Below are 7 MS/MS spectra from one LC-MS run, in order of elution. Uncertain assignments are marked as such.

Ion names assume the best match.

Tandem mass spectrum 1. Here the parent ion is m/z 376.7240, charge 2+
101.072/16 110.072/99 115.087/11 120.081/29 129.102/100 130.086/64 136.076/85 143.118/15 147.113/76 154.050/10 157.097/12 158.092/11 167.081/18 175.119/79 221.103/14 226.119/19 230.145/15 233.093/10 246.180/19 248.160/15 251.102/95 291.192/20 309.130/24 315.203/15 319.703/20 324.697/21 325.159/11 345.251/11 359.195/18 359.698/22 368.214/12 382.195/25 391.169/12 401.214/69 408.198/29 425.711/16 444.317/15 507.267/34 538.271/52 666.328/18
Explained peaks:
mz,ion
147.113,y1 +K
246.180,y2 +V
345.251,y3 +V
444.317,y4 +V
291.192,y5++ +H
319.703,y6++ +G
309.130,b3 +NGH
408.198,b4 +V
507.267,b5 +V
129.102,y1-H2O
130.086,y1-NH3
391.169,b4-NH3
368.214,precursor-NH3++
110.072,imm. H
Peptide call: NGHVVVK
ID confidence: high, 99%
Modified residues: none | Error: -0.8 ppm | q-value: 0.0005

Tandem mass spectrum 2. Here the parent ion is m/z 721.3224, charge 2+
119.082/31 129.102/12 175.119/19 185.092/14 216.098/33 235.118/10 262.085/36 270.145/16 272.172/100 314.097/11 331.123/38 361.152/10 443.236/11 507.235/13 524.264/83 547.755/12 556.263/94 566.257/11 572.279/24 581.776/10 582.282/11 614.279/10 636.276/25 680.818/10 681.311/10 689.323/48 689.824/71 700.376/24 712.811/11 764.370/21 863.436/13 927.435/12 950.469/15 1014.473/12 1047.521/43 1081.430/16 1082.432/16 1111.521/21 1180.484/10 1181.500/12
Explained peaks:
mz,ion
175.119,y1 +R
507.235,y4 +NAM(+15.99)
636.276,y5 +E
764.370,y6 +K
927.435,y7 +Y
1014.473,y8 +S
1111.521,y9 +P
556.263,y9++
216.098,b2 +TN
331.123,b3 +D
443.236,y4-CH4SO
572.279,y5-CH4SO
700.376,y6-CH4SO
863.436,y7-CH4SO
950.469,y8-CH4SO
1047.521,y9-CH4SO
524.264,y9-CH4SO++
547.755,y9-NH3++
314.097,b3-NH3
689.323,precursor-CH4SO++
712.811,precursor-NH3++
689.824,precursor-CH4SO++ 13C
Peptide call: TNDPSYKENAM(+15.99)R
ID confidence: high, 99%
Modified residues: oxidation on M11 | Error: -0.1 ppm | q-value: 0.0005

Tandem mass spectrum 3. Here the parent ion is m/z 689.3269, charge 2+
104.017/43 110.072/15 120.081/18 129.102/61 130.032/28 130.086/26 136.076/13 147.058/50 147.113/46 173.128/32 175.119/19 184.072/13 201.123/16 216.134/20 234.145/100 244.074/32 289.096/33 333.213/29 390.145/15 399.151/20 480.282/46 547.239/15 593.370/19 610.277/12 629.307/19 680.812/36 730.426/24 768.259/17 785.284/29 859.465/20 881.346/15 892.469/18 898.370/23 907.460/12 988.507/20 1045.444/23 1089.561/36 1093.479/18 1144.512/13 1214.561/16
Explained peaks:
mz,ion
147.113,y1 +K
234.145,y2 +S
333.213,y3 +V
480.282,y4 +F
593.370,y5 +I
730.426,y6 +H
859.465,y7 +E
988.507,y8 +E
1089.561,y9 +T
289.096,b2 +C(+71.04)N
390.145,b3 +T
785.284,b6 +EEH
898.370,b7 +I
1045.444,b8 +F
1144.512,b9 +V
129.102,y1-H2O
130.086,y1-NH3
216.134,y2-H2O
768.259,b6-NH3
881.346,b7-NH3
147.058,a1
680.812,precursor-NH3++
110.072,imm. H
120.081,imm. F
Peptide call: C(+71.04)NTEEHIFVSK
ID confidence: medium, 75%
Alternative assignments: something else - very low, 25%

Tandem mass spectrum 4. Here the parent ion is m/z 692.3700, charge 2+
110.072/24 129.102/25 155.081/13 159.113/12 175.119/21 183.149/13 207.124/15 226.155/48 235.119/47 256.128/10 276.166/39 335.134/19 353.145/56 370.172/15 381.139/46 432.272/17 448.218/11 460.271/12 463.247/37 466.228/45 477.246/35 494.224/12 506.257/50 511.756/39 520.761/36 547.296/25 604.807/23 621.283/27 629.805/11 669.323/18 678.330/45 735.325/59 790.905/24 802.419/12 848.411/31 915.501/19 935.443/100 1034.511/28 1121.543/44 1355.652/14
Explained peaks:
mz,ion
175.119,y1 +R
802.419,y7
915.501,y8 +L
256.128,b2 +(+27.99)-NI
370.172,b3 +N
353.145,b3-NH3
Peptide call: (+27.99)-NINVLNADAQKR
ID confidence: very low, 30%
Alternative assignments: something else - medium, 70%

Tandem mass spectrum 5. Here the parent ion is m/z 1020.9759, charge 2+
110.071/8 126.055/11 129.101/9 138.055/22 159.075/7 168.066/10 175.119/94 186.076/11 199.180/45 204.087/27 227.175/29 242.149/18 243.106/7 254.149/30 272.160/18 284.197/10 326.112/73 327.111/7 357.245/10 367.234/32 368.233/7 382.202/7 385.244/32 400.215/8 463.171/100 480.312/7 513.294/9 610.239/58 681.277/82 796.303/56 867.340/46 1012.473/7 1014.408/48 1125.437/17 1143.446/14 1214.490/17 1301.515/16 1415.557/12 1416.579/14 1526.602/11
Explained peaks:
mz,ion
175.119,y1 +R
326.112,y2 +C(+47.98)
463.171,y3 +H
610.239,y4 +F
681.277,y5 +A
796.303,y6 +D
867.340,y7 +A
1014.408,y8 +F
1143.446,y9 +E
1214.490,y10 +A
1301.515,y11 +S
1415.557,y12 +N
227.175,b2 +II
284.197,b3 +G
385.244,b4 +T
1125.437,y9-H2O
1526.602,y13-NH3
367.234,b4-H2O
199.180,a2
159.075,int GT
242.149,int LQ
243.106,int QN
254.149,int IGT-H2O
272.160,int IGT
110.071,imm. H
Peptide call: IIGTLQNSAEFADAFHC(+47.98)R
ID confidence: fairly high, 90%
Modified residues: trioxidation on C17 | Error: +0.1 ppm | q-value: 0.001

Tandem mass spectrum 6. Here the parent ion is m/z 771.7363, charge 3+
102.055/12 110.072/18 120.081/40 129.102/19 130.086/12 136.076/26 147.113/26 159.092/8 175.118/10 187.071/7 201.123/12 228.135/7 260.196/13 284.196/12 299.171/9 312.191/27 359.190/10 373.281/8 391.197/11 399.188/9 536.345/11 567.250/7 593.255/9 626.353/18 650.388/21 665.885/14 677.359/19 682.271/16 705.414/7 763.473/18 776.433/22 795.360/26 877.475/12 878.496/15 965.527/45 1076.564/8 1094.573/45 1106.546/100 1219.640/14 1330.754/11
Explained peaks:
mz,ion
147.113,y1 +K
260.196,y2 +L
373.281,y3 +L
536.345,y4 +Y
650.388,y5 +N
763.473,y6 +I
878.496,y7 +D
965.527,y8 +S
1094.573,y9 +E
312.191,b3 +(+27.99)-IGL
677.359,b6 +LDH
776.433,b7 +V
877.475,b8 +T
1106.546,b10 +ND
1219.640,b11 +I
129.102,y1-H2O
130.086,y1-NH3
1076.564,y9-H2O
284.196,a3
201.123,int VT
228.135,int IN
391.197,int INY
102.055,imm. E
110.072,imm. H
136.076,imm. Y
Peptide call: (+27.99)-IGLLDHVTNDIESDINYLLK
ID confidence: medium, 80%
Alternative assignments: something else - very low, 20%

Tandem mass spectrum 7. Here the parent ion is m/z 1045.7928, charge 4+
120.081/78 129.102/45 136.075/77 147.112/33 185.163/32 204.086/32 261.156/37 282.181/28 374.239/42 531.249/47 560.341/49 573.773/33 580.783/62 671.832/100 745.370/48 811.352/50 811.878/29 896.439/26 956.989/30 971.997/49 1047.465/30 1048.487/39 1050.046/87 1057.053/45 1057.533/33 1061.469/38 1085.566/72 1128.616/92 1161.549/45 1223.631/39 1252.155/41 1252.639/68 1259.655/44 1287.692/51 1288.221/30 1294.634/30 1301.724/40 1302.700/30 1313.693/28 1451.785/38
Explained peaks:
mz,ion
147.112,y1 +K
261.156,y2 +N
374.239,y3 +L
560.341,y5 +SV
1128.616,y11
1451.785,y14 +VSH
971.997,y18++
1050.046,y20++ +GV
1085.566,y21++ +A
1223.631,y23++ +YI
1252.155,y24++ +G
531.249,b9++
580.783,b10++ +V
129.102,y1-H2O
671.832,b12-H2O++
745.370,b13-H2O++
120.081,imm. F
136.075,imm. Y
Peptide call: SE(+14.02)C(+57.02)TKAEQLVVTFVAGYIAGVFC(+57.02)AIVSHPADSVVSVLNK
ID confidence: very low, 15%
Alternative assignments: SEC(+57.02)TKAE(+14.02)QLVVTFVAGYIAGVFC(+57.02)AIVSHPADSVVSVLNK - very low, 15%; SEC(+57.02)TK(+14.02)AEQLVVTFVAGYIAGVFC(+57.02)AIVSHPADSVVSVLNK - very low, 10%; something else - low, 60%
Positional isomers that this scan does not fully resolve.

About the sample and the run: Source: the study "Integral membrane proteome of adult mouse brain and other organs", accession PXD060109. The origin of the sample is Mus musculus. Sample conditions: genotype: wild type; material: intestine; extract: integral membrane fraction (carbonate-extracted); time: adult. Protease for the digest: trypsin.